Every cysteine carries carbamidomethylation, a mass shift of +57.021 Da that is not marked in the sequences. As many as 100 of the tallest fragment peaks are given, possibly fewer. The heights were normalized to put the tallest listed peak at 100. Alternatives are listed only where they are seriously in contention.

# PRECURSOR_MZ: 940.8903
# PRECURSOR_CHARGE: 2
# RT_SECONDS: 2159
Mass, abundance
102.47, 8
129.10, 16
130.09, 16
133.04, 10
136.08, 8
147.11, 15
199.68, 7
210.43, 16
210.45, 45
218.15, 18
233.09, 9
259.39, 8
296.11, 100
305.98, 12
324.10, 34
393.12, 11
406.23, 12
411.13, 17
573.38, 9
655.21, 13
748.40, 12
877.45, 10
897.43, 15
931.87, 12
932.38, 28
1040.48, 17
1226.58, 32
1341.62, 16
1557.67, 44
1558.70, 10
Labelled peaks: 147.11 -> y1 +K; 218.15 -> y2 +A; 406.23 -> y4 +ST; 748.40 -> y7 +RGE; 877.45 -> y8 +E; 1040.48 -> y9 +Y; 1226.58 -> y10 +W; 1341.62 -> y11 +D; 1557.67 -> y13 +SE; 324.10 -> b2 +CY; 411.13 -> b3 +S; 655.21 -> b5 +ED; 129.10 -> y1-H2O; 130.09 -> y1-NH3; 393.12 -> b3-H2O; 133.04 -> a1; 296.11 -> a2; 932.38 -> precursor-NH3++; 136.08 -> Y immonium
Leading candidate: CYSEDWYERGESTAK
Match probability: 99%
Alternative assignments: none
Monoisotopic mass: 1879.7683 Da
Precursor mass error: -1.2 ppm
Share of listed intensity explained: 74%
Bonds covered: 10 of 14
Protein's organism: Clostridioides difficile
Neutral mass: 1879.766 Da
Stretches of unproven order: C1-Y2, R9-E11, S12-T13

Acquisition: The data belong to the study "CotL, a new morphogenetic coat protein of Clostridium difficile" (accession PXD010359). Sample origin: Clostridioides difficile 630. Experimental condition: strain: 630; material: spores; extract: total spore proteins, urea 8 M. Proteolysis: trypsin. Fragmentation was carried out by HCD, with Q Exactive HF as the instrument.